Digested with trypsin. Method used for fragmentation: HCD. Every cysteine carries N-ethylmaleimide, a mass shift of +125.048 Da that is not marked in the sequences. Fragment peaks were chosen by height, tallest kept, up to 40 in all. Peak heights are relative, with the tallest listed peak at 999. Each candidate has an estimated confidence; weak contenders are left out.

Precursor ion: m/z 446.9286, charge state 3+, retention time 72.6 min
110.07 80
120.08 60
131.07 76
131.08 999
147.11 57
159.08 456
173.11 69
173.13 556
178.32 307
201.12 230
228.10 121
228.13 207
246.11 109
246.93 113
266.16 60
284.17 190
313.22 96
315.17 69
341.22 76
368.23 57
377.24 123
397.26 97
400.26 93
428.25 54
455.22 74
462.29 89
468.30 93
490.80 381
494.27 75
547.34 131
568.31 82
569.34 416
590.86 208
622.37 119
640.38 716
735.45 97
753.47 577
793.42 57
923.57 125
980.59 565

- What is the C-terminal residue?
  Residue: lysine (K).

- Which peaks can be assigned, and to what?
  - y1, 147.11
- y2, 284.17
- y3, 397.26
- y4, 468.30
- y5, 569.34
- y6, 640.38
- y7, 753.47
- y7^2, 377.24
- y9, 923.57
- y9^2, 462.29
- y10, 980.59
- y10^2, 490.80
- y11^2, 547.34
- y12^2, 590.86
- b2, 159.08
- b3, 246.11
- y2-H2O, 266.16
- y6-H2O, 622.37
- y7-H2O, 735.45
- y7-H2O^2, 368.23
- b3-H2O, 228.10
- b6-H2O, 455.22
- b7-H2O, 568.31
- a2, 131.08
- internal-SL-CO, 173.13
- internal-SL, 201.12
- internal-LGG, 228.13
- internal-SLGG, 315.17
- internal-LGGL, 341.22
- imm. H, 110.07

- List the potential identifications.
  1. SASLGGLLATALHK 0.99

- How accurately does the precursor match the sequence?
  Theoretical m/z = 446.9295, thus error = -2.0 ppm.

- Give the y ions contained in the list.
  y1, y2, y3, y4, y5, y6, y7, y9, y10, y11 and y12.

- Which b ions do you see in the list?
  b2 and b3.

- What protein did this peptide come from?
  RHTO0S15e02102g1_1 (RHTO0S_15e02102g, A0A061BL50, Rhodotorula toruloides), residues 101 to 114 (shared; other genes: 1).